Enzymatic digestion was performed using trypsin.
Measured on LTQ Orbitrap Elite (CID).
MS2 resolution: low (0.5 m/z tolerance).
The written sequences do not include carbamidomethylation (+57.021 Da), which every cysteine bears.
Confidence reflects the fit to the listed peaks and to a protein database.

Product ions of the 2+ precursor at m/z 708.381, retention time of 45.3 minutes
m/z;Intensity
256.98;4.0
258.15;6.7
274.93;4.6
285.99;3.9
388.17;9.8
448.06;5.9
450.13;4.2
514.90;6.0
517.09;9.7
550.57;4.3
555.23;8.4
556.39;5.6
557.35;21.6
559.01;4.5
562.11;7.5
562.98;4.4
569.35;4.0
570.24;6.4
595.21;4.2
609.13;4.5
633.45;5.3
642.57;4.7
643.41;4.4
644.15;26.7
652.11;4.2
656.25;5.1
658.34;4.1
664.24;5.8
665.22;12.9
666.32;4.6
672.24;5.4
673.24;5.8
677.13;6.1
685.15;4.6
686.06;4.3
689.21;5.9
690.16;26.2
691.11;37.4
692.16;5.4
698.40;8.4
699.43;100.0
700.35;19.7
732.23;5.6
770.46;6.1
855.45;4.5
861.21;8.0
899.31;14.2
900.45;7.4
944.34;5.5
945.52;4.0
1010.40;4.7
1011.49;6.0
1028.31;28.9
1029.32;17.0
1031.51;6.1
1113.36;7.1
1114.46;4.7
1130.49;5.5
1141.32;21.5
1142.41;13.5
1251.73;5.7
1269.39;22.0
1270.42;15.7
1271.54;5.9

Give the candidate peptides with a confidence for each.
ERVGLTNEELQK
P(correct): 0.99
Other possibilities: -

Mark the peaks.
256.98 y2-H2O | 274.93 y2 | 285.99 b2 | 388.17 y3 | 517.09 y4 | 555.23 b5 | 644.15 y11 2+ | 656.25 b6 | 699.43 precursor-H2O 2+ | 861.21 y7 | 899.31 b8 | 900.45 b8 iso1 | 1010.40 b9-H2O | 1028.31 b9 | 1029.32 b9 iso1 | 1130.49 y10 | 1141.32 b10 | 1142.41 b10 iso1 | 1269.39 b11 | 1270.42 b11 iso1

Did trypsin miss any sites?
1, after R2.